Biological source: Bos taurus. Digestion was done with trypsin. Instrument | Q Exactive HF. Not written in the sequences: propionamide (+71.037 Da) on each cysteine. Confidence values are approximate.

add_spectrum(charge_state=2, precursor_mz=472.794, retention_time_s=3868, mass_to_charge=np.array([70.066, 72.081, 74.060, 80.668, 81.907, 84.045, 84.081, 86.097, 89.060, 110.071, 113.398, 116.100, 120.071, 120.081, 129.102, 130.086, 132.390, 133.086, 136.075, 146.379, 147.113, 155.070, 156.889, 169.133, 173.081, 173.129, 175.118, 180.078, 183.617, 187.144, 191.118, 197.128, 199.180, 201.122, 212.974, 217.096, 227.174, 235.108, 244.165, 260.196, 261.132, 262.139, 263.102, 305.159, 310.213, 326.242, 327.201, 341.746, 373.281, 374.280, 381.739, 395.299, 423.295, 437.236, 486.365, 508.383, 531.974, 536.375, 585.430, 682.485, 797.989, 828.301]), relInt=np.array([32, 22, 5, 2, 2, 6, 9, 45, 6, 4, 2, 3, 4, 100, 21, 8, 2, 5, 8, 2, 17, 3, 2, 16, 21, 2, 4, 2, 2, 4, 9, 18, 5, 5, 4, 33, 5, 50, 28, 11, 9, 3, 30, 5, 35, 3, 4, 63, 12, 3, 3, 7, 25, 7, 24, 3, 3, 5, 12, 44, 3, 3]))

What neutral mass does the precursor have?
Applying (m/z − 1.00728) × 2 yields 943.573 Da.

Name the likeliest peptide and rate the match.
{"FDPVIILK": "secure, 99%"}

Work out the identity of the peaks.
147.11 → y1 +K
260.20 → y2 +L
373.28 → y3 +I
486.37 → y4 +I
585.43 → y5 +V
682.49 → y6 +P
341.75 → y6++
263.10 → b2 +FD
129.10 → y1-H2O
130.09 → y1-NH3
235.11 → a2
169.13 → int. PV-CO
197.13 → int. PV
199.18 → int. II-CO
227.17 → int. II
310.21 → int. PVI
326.24 → int. VII
423.30 → int. PVII
70.07 → imm P
72.08 → imm V
84.08 → imm K-NH3
86.10 → imm L/I
120.08 → imm F